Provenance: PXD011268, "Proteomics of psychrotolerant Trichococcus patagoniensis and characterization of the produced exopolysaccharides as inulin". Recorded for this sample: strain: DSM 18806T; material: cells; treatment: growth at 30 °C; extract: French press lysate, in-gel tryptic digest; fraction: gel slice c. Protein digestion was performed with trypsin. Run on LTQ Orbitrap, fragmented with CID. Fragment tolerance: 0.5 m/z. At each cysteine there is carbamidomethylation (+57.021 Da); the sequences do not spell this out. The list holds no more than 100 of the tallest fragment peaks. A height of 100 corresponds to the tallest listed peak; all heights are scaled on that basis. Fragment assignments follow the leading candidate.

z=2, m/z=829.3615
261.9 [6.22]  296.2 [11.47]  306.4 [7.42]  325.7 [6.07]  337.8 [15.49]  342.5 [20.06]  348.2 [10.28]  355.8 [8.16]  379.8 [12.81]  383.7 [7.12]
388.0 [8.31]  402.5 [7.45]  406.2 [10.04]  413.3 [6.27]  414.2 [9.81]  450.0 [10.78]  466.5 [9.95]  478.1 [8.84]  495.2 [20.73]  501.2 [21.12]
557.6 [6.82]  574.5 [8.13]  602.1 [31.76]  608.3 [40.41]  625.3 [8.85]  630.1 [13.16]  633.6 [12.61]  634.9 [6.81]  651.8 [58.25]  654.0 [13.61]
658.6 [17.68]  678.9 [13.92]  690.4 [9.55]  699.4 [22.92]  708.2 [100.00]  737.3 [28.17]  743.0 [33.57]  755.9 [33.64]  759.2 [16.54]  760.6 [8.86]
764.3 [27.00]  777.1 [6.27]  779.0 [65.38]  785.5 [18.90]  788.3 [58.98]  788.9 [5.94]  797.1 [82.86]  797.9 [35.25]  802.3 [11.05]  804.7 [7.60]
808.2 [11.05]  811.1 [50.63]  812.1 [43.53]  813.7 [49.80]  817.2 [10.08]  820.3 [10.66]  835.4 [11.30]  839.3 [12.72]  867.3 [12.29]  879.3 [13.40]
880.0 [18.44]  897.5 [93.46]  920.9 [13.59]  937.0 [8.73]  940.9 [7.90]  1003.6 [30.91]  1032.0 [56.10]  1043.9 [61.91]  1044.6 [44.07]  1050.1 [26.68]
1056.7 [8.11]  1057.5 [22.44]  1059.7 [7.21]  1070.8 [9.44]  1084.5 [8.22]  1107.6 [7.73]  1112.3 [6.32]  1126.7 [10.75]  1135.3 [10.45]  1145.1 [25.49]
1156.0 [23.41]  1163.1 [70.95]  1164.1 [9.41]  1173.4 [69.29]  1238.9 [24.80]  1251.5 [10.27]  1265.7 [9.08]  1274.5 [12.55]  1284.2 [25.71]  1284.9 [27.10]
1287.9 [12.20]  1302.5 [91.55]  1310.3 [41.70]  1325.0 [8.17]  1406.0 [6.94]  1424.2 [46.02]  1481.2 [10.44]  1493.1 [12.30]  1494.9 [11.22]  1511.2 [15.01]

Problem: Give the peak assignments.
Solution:
348.2  y3+
495.2  y4+
608.3  y5+
737.3  y6+
897.5  y7+
1044.6  y8+
1173.4  y9+
1302.5  y10+
651.8  y10++
708.2  y11++
1310.3  b10+
478.1  y4-NH3+
879.3  y7-H2O+
820.3  prec-H2O++

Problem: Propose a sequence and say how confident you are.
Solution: EIIEEM[Oxidation]CEIM[Oxidation]NSK - 99%

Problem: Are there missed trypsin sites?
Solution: No.

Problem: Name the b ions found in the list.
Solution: b10.

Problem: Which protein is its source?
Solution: Purine operon repressor PurR (C8U37_10353, A0A2T5IPD0), residues 82 to 94.